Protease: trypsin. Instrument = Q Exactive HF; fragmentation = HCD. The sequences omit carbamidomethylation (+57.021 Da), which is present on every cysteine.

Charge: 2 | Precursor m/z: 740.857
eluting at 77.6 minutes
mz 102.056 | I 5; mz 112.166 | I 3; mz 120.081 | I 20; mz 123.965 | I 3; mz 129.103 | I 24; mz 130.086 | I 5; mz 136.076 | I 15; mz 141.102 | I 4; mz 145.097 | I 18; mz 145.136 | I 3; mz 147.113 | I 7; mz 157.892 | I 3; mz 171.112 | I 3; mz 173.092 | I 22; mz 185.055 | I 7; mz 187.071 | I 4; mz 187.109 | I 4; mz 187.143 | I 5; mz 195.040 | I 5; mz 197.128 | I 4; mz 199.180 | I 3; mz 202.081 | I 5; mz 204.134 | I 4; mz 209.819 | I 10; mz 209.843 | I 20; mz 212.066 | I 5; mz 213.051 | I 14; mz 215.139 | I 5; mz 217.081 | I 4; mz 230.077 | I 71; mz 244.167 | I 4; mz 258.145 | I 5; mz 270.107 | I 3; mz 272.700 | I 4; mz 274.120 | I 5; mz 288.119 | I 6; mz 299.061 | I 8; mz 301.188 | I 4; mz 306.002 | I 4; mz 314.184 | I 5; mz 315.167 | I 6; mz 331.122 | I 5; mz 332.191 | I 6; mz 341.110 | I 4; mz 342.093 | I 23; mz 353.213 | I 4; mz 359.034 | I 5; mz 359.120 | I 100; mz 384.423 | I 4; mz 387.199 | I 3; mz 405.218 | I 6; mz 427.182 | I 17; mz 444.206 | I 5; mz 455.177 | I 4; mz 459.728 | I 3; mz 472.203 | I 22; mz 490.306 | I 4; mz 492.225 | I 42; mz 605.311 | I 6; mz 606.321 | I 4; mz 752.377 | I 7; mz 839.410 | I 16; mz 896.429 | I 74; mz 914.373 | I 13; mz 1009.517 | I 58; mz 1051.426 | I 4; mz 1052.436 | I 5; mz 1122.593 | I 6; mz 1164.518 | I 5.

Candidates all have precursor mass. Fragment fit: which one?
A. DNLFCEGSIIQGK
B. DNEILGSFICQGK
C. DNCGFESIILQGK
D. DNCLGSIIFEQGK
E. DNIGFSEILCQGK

Answer: B

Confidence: very high, 99%
Peak assignments: 102.056 is Imm-E, 120.081 is Imm-F, 129.103 is y1-H2O, 130.086 is y1-NH3, 147.113 is y1, 171.112 is int(LG), 187.109 is y2-NH3, 202.081 is a2, 204.134 is y2, 212.066 is b2-H2O, 213.051 is b2-NH3, 230.077 is b2, 258.145 is int(LGS), 274.120 is int(IC), 314.184 is y3-H2O, 315.167 is y3-NH3, 331.122 is a3, 332.191 is y3, 341.110 is b3-H2O, 342.093 is b3-NH3, 359.120 is b3, 444.206 is a4, 455.177 is b4-NH3, 472.203 is b4, 492.225 is y4, 605.311 is y5, 752.377 is y6, 839.410 is y7, 896.429 is y8, 1009.517 is y9, 1122.593 is y10